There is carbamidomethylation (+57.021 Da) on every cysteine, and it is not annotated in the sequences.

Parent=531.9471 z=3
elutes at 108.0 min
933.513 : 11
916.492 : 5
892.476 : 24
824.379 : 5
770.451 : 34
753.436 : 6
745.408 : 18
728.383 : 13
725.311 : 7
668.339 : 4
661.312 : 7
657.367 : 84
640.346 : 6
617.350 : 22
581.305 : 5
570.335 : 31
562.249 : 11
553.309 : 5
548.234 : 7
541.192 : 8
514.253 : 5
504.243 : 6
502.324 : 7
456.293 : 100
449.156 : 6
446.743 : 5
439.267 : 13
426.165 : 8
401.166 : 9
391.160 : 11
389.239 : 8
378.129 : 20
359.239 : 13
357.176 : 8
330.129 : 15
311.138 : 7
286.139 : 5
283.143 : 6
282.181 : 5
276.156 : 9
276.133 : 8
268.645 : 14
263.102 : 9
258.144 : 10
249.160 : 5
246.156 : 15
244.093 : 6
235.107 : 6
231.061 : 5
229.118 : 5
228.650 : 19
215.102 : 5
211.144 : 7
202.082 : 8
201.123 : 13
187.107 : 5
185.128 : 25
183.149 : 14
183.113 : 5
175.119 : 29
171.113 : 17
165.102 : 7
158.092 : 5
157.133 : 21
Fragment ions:
157.133,a2
158.092,y1-17
175.119,y1
183.113,internal LS-18
183.149,internal PI-28
185.128,b2
187.107,internal VD-28
201.123,internal LS
202.082,internal SN
211.144,internal PI
215.102,internal VD
228.650,y4^2
231.061,internal DD
235.107,internal DF-28
246.156,y2
263.102,internal DF
282.181,internal PIA
283.143,internal FY-28
286.139,internal AVD
311.138,internal FY
330.129,internal VDD
359.239,y3
378.129,internal DDF
401.166,internal AVDD
426.165,internal DFY
439.267,y4-17
456.293,y4
514.253,b5
541.192,internal DDFY
553.309,y5-17
570.335,y5
640.346,y6-17
657.367,y6
661.312,b6
770.451,y7
824.379,b7
916.492,y8-17
933.513,y8
Leading candidate: IAVDDFYLSNPIAR
Confidence in the match: 99%
Alternatives: n/a
PTMs: none
Chemical formula: C73H112N18O22
Calculated mass: 1592.8199 Da
Mass error: -0.2 ppm
Share of listed intensity explained: 70%
Species: Ruegeria pomeroyi
Order not fixed by the main ion series: I1-A2, V3-D5
Apparently also in the isolation window: GLFQDLIEK, 2+, precursor 531.79. Ions: b2 171.113, y2 276.156, y3 389.239, y4 502.324, y5 617.350, y6 745.408, y7 892.476

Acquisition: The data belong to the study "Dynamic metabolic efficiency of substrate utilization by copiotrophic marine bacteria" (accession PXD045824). Species listed for the study: Alteromonas macleodii and Ruegeria pomeroyi DSS-3. Recorded for this sample: strain: DSS-3; material: cells; medium: glucose + acetate. Enzymatic digestion was performed using trypsin. Analysis was carried out on Orbitrap Fusion.